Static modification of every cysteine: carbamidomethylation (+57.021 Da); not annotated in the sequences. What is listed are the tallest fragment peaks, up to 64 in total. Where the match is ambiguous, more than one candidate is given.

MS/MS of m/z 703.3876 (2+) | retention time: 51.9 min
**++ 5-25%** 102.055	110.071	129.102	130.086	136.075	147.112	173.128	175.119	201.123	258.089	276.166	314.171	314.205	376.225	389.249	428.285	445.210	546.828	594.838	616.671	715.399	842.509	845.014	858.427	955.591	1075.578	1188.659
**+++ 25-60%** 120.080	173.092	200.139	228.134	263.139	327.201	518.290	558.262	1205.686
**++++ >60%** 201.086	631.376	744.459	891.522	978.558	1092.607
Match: AELNSFLIEITR (prob. 0.99)
PTMs: none
Calculated mass: 1404.7613 Da
Explained intensity: 72%
Bond coverage: 10 of 11
Neutral mass: 1404.761 Da
Marked peaks:
102.055: imm(E)
120.080: imm(F)
173.092: a2
175.119: y1
200.139: int LN-CO
201.086: b2
228.134: int LN
276.166: y2
314.171: b3
389.249: y3
518.290: y4
594.838: y10-NH3^2+
631.376: y5
744.459: y6
891.522: y7
978.558: y8
1075.578: y9-NH3
1092.607: y9
1188.659: y10-NH3
1205.686: y10

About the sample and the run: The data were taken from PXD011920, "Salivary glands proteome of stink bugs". Sample conditions: material: salivary glands (mature females); extract: soluble protein, trypsin digest. Digest: trypsin. Acquisition was done on Q Exactive Plus.